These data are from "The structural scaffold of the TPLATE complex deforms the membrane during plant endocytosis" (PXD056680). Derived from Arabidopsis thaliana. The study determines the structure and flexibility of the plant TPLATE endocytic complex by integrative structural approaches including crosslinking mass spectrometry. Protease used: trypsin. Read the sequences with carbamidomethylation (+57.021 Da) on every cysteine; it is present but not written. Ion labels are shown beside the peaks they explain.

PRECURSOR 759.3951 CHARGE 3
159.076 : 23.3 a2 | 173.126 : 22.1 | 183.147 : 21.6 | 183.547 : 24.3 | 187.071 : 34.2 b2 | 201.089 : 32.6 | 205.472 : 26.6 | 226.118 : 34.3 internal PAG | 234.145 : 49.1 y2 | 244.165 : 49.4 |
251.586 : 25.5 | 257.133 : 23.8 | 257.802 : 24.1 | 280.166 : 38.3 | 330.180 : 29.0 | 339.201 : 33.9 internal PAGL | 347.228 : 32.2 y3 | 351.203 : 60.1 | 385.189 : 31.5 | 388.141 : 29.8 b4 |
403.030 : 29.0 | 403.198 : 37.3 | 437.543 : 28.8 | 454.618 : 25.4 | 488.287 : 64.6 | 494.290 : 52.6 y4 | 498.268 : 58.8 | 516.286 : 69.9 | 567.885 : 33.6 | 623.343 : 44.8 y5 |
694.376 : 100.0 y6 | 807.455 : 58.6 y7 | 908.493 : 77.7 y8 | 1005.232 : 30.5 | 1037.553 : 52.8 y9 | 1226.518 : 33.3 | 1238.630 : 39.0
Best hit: DANSPAGLLSIAEETLAEFLSK
Posterior probability: 0.90
PTMs: none
Elemental formula: C100H162N24O36
Share of listed intensity explained: 42%
Backbone bonds with an ion: 10 of 21
Neutral mass: 2275.163 Da
Order taken from the database: D1-A2, N3-S4, P5-E13, S21-K22